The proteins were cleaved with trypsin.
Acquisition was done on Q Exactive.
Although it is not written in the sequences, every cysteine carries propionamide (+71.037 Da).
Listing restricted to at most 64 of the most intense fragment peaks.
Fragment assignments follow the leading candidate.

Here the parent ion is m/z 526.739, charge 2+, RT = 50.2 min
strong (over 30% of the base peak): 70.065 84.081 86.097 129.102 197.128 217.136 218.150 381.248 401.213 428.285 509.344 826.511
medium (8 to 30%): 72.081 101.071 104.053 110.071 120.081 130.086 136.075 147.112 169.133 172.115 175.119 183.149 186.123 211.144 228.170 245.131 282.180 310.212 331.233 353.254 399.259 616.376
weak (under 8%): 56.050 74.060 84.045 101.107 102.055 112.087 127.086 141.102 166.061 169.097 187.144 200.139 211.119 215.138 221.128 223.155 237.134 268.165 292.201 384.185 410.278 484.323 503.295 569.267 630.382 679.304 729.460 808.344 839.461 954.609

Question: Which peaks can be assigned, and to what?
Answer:
- y1, 175.12
- y3, 401.21
- y5, 679.30
- y6, 808.34
- b2, 245.13
- y3-NH3, 384.19
- a2, 217.14
- P immonium, 70.07
- E-H2O immonium, 84.05
- L/I immonium, 86.10
- E immonium, 102.06
- M immonium, 104.05
- R-NH3 immonium, 112.09
- Y immonium, 136.08

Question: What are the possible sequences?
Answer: MIEYDPER
Reliability: 95%
Other candidates: none in contention

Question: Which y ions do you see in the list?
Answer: y1, y3, y5 and y6.

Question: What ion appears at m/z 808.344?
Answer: m/z 808.344 represents y6, namely the last 6 residues (EYDPER), charge 1+.